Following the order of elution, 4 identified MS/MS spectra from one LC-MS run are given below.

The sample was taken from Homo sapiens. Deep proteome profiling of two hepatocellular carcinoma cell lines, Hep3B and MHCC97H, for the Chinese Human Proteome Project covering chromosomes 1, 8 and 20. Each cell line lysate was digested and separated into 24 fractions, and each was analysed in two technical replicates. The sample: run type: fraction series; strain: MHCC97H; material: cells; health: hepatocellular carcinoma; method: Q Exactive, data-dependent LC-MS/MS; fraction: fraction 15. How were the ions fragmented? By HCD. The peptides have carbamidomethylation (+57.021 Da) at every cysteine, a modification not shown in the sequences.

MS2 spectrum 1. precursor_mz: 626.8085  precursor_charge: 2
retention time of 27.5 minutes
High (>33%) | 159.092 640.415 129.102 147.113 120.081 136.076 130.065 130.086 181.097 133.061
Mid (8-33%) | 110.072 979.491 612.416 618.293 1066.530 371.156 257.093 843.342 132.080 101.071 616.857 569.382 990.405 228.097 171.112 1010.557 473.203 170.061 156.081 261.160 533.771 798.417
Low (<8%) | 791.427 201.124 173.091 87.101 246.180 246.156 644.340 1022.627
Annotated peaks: 110.072 [imm. H]; 120.081 [imm. F]; 129.102 [y1-H2O]; 130.086 [y1-NH3]; 147.113 [y1]; 159.092 [imm. W]; 246.180 [y2]; 533.771 [y9++]; 618.293 [parent-NH3++]; 644.340 [y5]; 791.427 [y6]; 843.342 [b7-NH3]; 979.491 [y8]; 990.405 [b8-NH3]; 1066.530 [y9]
Assignment: WSSTFHNFVK
P(correct): 0.99
Other possibilities: none found
Organism: Homo sapiens

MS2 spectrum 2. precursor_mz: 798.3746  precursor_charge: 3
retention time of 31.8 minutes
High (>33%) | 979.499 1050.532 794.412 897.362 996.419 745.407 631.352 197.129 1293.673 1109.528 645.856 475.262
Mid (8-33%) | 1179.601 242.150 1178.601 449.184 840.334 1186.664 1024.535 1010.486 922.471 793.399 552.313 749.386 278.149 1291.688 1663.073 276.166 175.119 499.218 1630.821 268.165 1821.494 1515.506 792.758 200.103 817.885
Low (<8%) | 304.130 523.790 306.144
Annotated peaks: 175.119 [y1]; 276.166 [y2]; 306.144 [int TFG]; 475.262 [y4]; 631.352 [y6]; 794.412 [y7]; 922.471 [y8]; 979.499 [y9]; 1050.532 [y10]; 1178.601 [y11]; 1179.601 [y11 13C]; 1291.688 [y12]
Assignment: (+42.01)-M(+15.99)GYQCTFGVLQAGQYGVAQTR
P(correct): 0.99
Other possibilities: none found
Organism: Homo sapiens

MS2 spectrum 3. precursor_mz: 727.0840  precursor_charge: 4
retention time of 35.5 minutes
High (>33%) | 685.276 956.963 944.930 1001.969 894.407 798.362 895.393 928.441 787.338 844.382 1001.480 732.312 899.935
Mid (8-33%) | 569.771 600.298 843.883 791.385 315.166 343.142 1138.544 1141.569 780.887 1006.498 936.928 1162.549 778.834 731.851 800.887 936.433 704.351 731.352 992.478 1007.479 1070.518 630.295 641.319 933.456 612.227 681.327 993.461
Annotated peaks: 630.295 [y15+++]; 704.351 [y5]; 778.834 [y12-NH3++]; 787.338 [y12++]; 791.385 [y6]; 843.883 [y13++]; 844.382 [y13++ 13C]; 894.407 [y14++]; 928.441 [y7]; 944.930 [y15++]; 992.478 [y16-H2O++]; 1001.480 [y16++]; 1162.549 [y9]
Assignment: (+42.01)-M(+15.99)DESVNGILTTLCNHSFHSQCLQR
P(correct): 0.90
Other possibilities: none found
Organism: Homo sapiens

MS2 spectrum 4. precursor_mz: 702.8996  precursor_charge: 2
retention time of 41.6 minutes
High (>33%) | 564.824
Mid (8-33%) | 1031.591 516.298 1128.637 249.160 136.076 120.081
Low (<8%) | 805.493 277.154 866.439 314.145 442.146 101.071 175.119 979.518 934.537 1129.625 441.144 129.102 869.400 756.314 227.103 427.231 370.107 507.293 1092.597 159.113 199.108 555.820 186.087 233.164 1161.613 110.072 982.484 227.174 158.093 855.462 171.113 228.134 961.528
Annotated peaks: 120.081 [imm. F]; 136.076 [imm. Y]; 158.093 [y1-NH3]; 171.113 [int GL]; 175.119 [y1]; 199.108 [int PE-CO]; 227.103 [int PE]; 249.160 [a2]; 277.154 [b2]; 507.293 [y9-H2O++]; 516.298 [y9++]; 555.820 [y10-H2O++]; 564.824 [y10++]; 805.493 [y7]; 934.537 [y8]; 1031.591 [y9]; 1128.637 [y10]
Assignment: LYPPETGLFLVR
P(correct): 0.90
Other possibilities: none found
Organism: Homo sapiens